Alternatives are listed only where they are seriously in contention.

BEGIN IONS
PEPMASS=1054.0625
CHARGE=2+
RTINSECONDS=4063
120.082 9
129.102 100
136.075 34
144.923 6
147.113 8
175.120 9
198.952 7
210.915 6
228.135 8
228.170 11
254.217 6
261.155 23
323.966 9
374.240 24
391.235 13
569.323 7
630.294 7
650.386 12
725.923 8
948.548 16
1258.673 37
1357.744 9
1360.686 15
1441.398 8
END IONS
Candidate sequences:
1) VKYEETVFYGLQYILNK	0.99
Modified residues: none | Formula: C101H151N21O28 | Calculated monoisotopic mass: 2106.1037 Da | Precursor mass error: +3.2 ppm | Matched intensity: 78% | Bond coverage: 9 of 16 | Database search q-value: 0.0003 | Organism: Homo sapiens | Order taken from the database: V1-K2, E4-T6, F8-Y9, G10-Q12, Y13-I14
Assignments:
mz,ion
120.08,immonium F
129.10,y1-18
136.08,immonium Y
147.11,y1
228.14,internal-LN
228.17,b2
261.16,y2
374.24,y3
391.24,b3
650.39,y5
948.55,y8
1258.67,y10
1357.74,y11

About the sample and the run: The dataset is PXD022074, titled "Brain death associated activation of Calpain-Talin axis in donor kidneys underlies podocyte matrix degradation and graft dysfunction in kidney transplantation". Organism(s): Homo sapiens. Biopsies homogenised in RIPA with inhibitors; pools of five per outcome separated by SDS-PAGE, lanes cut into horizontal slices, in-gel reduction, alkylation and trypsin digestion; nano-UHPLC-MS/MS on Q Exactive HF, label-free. The sample: run type: fraction series; material: kidney cortex biopsy, pooled; fraction: gel slice 13. Digestion protease: trypsin. The spectra were recorded on Q Exactive HF.